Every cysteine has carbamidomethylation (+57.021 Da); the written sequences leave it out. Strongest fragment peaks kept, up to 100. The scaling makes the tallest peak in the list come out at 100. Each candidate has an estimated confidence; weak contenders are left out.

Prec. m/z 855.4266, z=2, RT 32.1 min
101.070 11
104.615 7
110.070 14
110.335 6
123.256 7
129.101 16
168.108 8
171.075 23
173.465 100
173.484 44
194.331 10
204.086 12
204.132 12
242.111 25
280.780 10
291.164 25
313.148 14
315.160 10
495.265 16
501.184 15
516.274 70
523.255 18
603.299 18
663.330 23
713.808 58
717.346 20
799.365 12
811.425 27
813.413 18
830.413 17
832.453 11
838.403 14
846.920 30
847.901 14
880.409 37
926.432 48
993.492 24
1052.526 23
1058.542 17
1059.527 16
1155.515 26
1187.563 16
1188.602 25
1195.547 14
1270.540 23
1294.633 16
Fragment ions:
204.132,y2+ +GK
291.164,y3+ +S
516.274,y6+ +PGA
603.299,y7+ +S
717.346,y8+ +N
1058.542,y11+ +DII
1187.563,y12+ +E
315.160,b3+ +VSQ
523.255,b5+ +AH
880.409,b8+ +EDI
993.492,b9+ +I
129.101,y1-H2O+
813.413,y9-NH3+
495.265,a5+
242.111,internal-SPG
313.148,internal-SPGA
101.070,immonium Q
110.070,immonium H
What it could be: {"VSQAHEDIINSPGASGK": "very strong"}
Modifications: none; Formula: C71H116N22O27; Bonds covered: 9 of 16; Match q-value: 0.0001

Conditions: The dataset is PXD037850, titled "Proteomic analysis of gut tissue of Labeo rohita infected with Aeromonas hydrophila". In terms of species, the sample is from Labeo rohita. Experimental condition: material: intestine tissue; treatment: vehicle (PBS injection); time: 48 hours post infection. The digestion used trypsin. Measured on Orbitrap Fusion (HCD).